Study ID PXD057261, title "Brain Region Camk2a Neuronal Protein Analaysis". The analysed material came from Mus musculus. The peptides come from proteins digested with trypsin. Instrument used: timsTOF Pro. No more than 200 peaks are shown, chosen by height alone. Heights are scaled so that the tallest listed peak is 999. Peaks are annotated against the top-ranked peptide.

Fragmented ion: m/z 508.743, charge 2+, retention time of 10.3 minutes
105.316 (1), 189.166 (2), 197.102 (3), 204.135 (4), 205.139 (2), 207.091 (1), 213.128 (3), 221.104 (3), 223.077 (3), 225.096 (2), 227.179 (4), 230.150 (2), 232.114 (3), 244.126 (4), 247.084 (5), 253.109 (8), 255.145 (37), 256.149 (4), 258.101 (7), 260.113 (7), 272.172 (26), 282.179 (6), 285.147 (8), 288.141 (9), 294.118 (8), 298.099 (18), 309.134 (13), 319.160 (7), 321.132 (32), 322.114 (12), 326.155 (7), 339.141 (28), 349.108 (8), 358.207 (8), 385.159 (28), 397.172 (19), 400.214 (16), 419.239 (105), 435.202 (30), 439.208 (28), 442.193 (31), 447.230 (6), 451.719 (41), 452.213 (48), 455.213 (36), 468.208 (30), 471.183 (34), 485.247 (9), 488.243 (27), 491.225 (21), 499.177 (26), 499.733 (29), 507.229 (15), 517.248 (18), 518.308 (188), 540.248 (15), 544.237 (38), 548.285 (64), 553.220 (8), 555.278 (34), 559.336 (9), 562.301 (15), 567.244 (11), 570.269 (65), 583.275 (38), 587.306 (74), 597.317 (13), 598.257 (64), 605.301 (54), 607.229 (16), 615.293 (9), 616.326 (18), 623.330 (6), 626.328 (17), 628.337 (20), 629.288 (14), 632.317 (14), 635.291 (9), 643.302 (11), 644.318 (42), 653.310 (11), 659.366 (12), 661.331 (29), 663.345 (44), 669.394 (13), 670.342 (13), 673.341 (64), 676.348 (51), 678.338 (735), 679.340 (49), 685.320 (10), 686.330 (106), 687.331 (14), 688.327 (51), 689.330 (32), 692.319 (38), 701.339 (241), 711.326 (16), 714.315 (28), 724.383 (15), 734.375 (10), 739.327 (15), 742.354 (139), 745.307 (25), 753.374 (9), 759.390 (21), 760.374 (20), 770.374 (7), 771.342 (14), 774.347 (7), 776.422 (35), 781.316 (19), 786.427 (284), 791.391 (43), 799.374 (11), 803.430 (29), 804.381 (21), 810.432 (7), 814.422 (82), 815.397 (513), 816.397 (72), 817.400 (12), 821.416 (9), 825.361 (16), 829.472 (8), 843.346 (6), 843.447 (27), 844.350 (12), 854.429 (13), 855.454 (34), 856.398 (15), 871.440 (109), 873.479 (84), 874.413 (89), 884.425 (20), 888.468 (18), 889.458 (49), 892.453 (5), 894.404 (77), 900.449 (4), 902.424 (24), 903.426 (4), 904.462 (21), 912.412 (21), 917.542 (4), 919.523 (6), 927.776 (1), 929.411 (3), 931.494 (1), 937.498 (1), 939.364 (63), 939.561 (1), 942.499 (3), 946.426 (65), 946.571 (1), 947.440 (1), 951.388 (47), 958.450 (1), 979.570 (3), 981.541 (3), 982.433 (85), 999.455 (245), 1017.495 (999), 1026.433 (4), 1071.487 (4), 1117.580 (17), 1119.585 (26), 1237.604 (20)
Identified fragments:
m/z 255.145: y2-NH3
m/z 256.149: y2-NH3 13C
m/z 272.172: y2
m/z 321.132: b3-H2O
m/z 322.114: b3-NH3
m/z 339.141: b3
m/z 419.239: y3
m/z 451.719: y7(2+)
m/z 499.733: prec-H2O(2+)
m/z 518.308: y4
m/z 544.237: int HC(cam)VF
m/z 678.338: y5
m/z 679.340: y5 13C
m/z 745.307: b6
m/z 815.397: y6
m/z 816.397: y6 13C
m/z 817.400: y6 13C2
m/z 884.425: y7-H2O
m/z 902.424: y7
m/z 903.426: y7 13C
Candidates, best first:
#1 NSHC(cam)VFPR: confident, 99%
Mods: carbamidomethylation on C4 | Theoretical neutral mass: 1015.4658 Da | Bond coverage: 6 of 7 | Protein match: Ras/Rap GTPase-activating protein SynGAP (Syngap1, F6SEU4) | Position in protein: 556-563 | Organism: Mus musculus